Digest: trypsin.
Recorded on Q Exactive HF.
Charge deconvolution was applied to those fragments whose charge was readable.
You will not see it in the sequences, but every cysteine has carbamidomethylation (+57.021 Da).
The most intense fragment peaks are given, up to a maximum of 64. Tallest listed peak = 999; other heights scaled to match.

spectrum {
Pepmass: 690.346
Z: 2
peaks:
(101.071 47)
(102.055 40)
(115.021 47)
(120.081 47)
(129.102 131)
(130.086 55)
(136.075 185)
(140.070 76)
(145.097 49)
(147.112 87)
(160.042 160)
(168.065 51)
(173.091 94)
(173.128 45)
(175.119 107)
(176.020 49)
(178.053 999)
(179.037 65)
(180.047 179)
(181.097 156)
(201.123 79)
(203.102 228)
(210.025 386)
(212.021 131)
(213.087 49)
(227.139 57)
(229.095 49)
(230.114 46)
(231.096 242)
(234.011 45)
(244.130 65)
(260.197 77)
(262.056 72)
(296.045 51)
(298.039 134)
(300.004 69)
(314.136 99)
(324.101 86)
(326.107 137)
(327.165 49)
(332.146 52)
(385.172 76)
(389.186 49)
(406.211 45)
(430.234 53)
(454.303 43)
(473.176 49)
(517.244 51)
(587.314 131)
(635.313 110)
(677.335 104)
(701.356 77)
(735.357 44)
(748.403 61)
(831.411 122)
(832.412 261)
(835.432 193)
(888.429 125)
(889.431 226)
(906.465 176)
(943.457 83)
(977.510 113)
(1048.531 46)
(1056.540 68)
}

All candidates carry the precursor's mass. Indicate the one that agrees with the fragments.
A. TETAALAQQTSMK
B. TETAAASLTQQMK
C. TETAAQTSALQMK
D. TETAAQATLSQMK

TETAAASLTQQMK, labeled B. Matching b and y ions: 7 for A, 10 for B, 7 for C and 7 for D.

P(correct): 99%
Peak identities:
m/z 101.07: immonium Q
m/z 102.06: immonium E
m/z 129.10: y1-H2O
m/z 130.09: y1-NH3
m/z 147.11: y1
m/z 203.10: a2
m/z 213.09: b2-H2O
m/z 230.11: int. AAS
m/z 231.10: b2
m/z 244.13: int. TAA
m/z 314.14: b3-H2O
m/z 332.15: b3
m/z 385.17: b4-H2O
m/z 389.19: y3-NH3
m/z 406.21: y3
m/z 517.24: y4-NH3
m/z 635.31: y5
m/z 748.40: y6
m/z 835.43: y7
m/z 889.43: y8-NH3
m/z 906.47: y8
m/z 977.51: y9
m/z 1048.53: y10